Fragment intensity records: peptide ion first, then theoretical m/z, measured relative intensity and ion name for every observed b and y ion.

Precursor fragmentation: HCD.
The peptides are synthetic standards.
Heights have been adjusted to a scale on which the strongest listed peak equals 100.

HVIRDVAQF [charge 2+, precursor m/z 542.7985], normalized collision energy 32
<pre>
• 947.531 — 50 [y8]
• 919.511 — 25 [b8]
• 848.462 — 97 [y7]
• 791.452 — 74 [b7]
• 735.378 — 10 [y6]
• 720.415 — 20 [b6]
• 621.347 — 15 [b5]
• 506.320 — 4 [b4]
• 460.259 — 100 [b8^2]
• 396.230 — 56 [b7^2]
• 368.193 — 1 [y6^2]
• 365.182 — 2 [y3]
• 360.711 — 33 [b6^2]
• 350.219 — 5 [b3]
• 311.177 — 40 [b5^2]
• 294.145 — 11 [y2]
• 237.135 — 82 [b2]
• 166.086 — 37 [y1]
</pre>

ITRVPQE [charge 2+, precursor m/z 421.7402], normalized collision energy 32
<pre>
• 729.389 — 100 [y6]
• 695.420 — 38 [b6]
• 628.341 — 34 [y5]
• 567.361 — 5 [b5]
• 470.309 — 68 [b4]
• 373.172 — 26 [y3]
• 371.240 — 52 [b3]
• 348.214 — 4 [b6^2]
• 284.184 — 18 [b5^2]
• 235.658 — 7 [b4^2]
• 215.139 — 12 [b2]
• 148.060 — 38 [y1]
</pre>

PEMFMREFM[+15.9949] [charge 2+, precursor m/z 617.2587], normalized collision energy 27
<pre>
• 1136.457 — 42 [y8]
• 1068.464 — 13 [b8]
• 1007.415 — 100 [y7]
• 921.396 — 7 [b7]
• 876.374 — 50 [y6]
• 792.353 — 3 [b6]
• 729.306 — 27 [y5]
• 636.252 — 2 [b5]
• 598.265 — 12 [y4]
• 534.736 — 6 [b8^2]
• 505.212 — 6 [b4]
• 504.211 — 2 [y7^2]
• 461.202 — 4 [b7^2]
• 358.143 — 22 [b3]
• 313.122 — 6 [y2]
• 227.103 — 84 [b2]
• 166.053 — 16 [y1]
</pre>

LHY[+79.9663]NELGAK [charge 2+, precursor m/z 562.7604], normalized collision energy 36
<pre>
• 1011.430 — 6 [y8]
• 978.408 — 3 [b8]
• 907.371 — 10 [b7]
• 874.371 — 43 [y7]
• 850.349 — 6 [b6]
• 737.265 — 35 [b5]
• 631.341 — 11 [y6]
• 608.223 — 9 [b4]
• 517.298 — 5 [y5]
• 506.218 — 100 [y8^2]
• 494.180 — 14 [b3]
• 388.255 — 20 [y4]
• 369.136 — 5 [b5^2]
• 275.171 — 41 [y3]
• 251.150 — 54 [b2]
• 218.150 — 19 [y2]
• 147.113 — 43 [y1]
</pre>

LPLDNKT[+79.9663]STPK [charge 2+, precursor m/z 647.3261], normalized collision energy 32
<pre>
• 1180.561 — 9 [y10]
• 1083.508 — 31 [y9]
• 1050.487 — 6 [b9]
• 970.424 — 27 [y8]
• 855.397 — 14 [y7]
• 681.393 — 27 [b6]
• 590.784 — 100 [y10^2]
• 553.298 — 6 [b5]
• 485.716 — 5 [y8^2]
• 439.255 — 17 [b4]
• 432.245 — 16 [y4]
• 345.213 — 10 [y3]
• 324.228 — 9 [b3]
• 244.166 — 99 [y2]
• 211.144 — 49 [b2]
• 147.113 — 13 [y1]
</pre>

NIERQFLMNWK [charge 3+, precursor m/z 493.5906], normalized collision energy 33
<pre>
• 1032.530 — 5 [b8]
• 966.487 — 3 [y7]
• 838.428 — 7 [y6]
• 788.405 — 13 [b6]
• 691.360 — 37 [y5]
• 682.861 — 16 [y10^2]
• 641.337 — 14 [b5]
• 626.319 — 100 [y9^2]
• 578.276 — 90 [y4]
• 561.797 — 26 [y8^2]
• 513.278 — 7 [b4]
• 447.235 — 36 [y3]
• 346.183 — 3 [y5^2]
• 333.192 — 50 [y2]
• 321.172 — 2 [b5^2]
• 289.641 — 2 [y4^2]
• 228.134 — 13 [b2]
• 147.113 — 31 [y1]
</pre>

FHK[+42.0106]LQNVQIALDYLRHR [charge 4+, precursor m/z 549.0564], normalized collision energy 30
<pre>
• 1037.553 — 2 [b8]
• 909.494 — 6 [b7]
• 810.426 — 21 [b6]
• 749.418 — 8 [y12^2]
• 744.426 — 2 [y5]
• 696.383 — 11 [b5]
• 692.396 — 12 [y11^2]
• 642.862 — 100 [y10^2]
• 580.329 — 1 [y14^3]
• 578.833 — 73 [y9^2]
• 568.324 — 12 [b4]
• 522.291 — 49 [y8^2]
• 519.280 — 1 [b8^2]
• 486.772 — 10 [y7^2]
• 455.240 — 27 [b3]
• 430.230 — 4 [y6^2]
• 405.716 — 13 [b6^2]
• 372.717 — 16 [y5^2]
• 348.695 — 4 [b5^2]
• 312.178 — 3 [y2]
• 285.135 — 6 [b2]
• 175.119 — 9 [y1]
</pre>

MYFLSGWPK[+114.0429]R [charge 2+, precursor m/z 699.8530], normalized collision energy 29
<pre>
• 1267.658 — 4 [y9]
• 1104.595 — 38 [y8]
• 957.526 — 48 [y7]
• 844.442 — 100 [y6]
• 757.410 — 46 [y5]
• 700.389 — 23 [y4]
• 642.296 — 2 [b5]
• 634.333 — 2 [y9^2]
• 555.264 — 4 [b4]
• 552.801 — 5 [y8^2]
• 514.310 — 49 [y3]
• 442.180 — 42 [b3]
• 422.725 — 3 [y6^2]
• 295.111 — 55 [b2]
• 175.119 — 7 [y1]
</pre>

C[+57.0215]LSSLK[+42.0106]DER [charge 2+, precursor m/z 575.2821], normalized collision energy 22
<pre>
• 989.526 — 3 [y8]
• 876.442 — 100 [y7]
• 846.403 — 7 [b7]
• 789.410 — 22 [y6]
• 731.376 — 3 [b6]
• 702.378 — 9 [y5]
• 589.294 — 17 [y4]
• 561.270 — 3 [b5]
• 495.267 — 2 [y8^2]
• 448.186 — 2 [b4]
• 438.725 — 3 [y7^2]
• 419.188 — 8 [y3]
• 361.154 — 14 [b3]
• 304.162 — 12 [y2]
• 274.122 — 40 [b2]
• 175.119 — 2 [y1]
</pre>

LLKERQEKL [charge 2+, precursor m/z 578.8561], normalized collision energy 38
<pre>
• 1043.621 — 23 [y8]
• 1025.610 — 5 [b8]
• 930.537 — 100 [y7]
• 897.515 — 18 [b7]
• 802.442 — 44 [y6]
• 768.473 — 4 [b6]
• 673.399 — 15 [y5]
• 640.414 — 4 [b5]
• 522.314 — 26 [y8^2]
• 513.309 — 11 [b8^2]
• 484.313 — 3 [b4]
• 465.772 — 33 [y7^2]
• 260.197 — 13 [y2]
• 227.175 — 7 [b2]
• 132.102 — 4 [y1]
</pre>

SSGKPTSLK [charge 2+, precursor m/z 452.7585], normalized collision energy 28
<pre>
• 817.478 — 7 [y8]
• 758.404 — 17 [b8]
• 730.446 — 45 [y7]
• 673.424 — 5 [y6]
• 645.320 — 12 [b7]
• 558.288 — 3 [b6]
• 545.329 — 100 [y5]
• 457.241 — 1 [b5]
• 448.277 — 3 [y4]
• 409.243 — 40 [y8^2]
• 365.727 — 18 [y7^2]
• 360.188 — 4 [b4]
• 347.229 — 3 [y3]
• 337.216 — 2 [y6^2]
• 260.197 — 6 [y2]
• 175.071 — 16 [b2]
• 147.113 — 30 [y1]
</pre>